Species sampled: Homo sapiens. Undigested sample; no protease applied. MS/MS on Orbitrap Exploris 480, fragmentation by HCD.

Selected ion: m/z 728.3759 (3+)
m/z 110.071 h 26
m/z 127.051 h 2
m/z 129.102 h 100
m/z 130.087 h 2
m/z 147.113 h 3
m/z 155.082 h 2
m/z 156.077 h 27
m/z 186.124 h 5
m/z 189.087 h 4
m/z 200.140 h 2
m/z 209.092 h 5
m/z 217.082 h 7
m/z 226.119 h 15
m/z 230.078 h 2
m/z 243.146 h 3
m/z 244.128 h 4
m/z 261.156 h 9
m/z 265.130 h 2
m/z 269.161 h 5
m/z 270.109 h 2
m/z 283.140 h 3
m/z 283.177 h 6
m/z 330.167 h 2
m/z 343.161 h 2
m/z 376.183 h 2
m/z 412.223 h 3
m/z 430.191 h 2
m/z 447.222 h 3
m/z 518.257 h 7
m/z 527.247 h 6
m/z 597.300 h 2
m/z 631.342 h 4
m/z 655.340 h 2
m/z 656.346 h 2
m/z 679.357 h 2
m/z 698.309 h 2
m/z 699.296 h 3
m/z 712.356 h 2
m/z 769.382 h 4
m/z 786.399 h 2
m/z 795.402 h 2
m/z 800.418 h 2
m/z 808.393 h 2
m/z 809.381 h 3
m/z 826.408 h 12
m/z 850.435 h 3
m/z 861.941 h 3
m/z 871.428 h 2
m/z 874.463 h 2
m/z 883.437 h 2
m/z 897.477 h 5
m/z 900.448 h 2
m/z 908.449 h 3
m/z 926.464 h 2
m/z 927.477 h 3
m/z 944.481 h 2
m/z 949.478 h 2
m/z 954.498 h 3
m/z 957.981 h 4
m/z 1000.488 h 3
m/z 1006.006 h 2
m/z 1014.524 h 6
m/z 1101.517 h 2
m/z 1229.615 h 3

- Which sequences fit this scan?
  #1 SELAQARDETKKTQNDVLH - 0.99

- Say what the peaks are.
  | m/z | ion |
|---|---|
| 110.071 | immonium H |
| 156.077 | y1+ |
| 189.087 | a2+ |
| 217.082 | b2+ |
| 269.161 | y2+ |
| 330.167 | b3+ |
| 597.300 | y5+ |
| 656.346 | y17+++ |
| 679.357 | b12++ |
| 808.393 | y7-H2O+ |
| 809.381 | y7-NH3+ |
| 826.408 | y7+ |
| 871.428 | b8+ |
| 908.449 | b16++ |
| 927.477 | y16++ |
| 954.498 | y8+ |
| 957.981 | b17++ |
| 1006.006 | b18-NH3++ |
| 1014.524 | b18++ |
| 1101.517 | b10+ |
| 1229.615 | b11+ |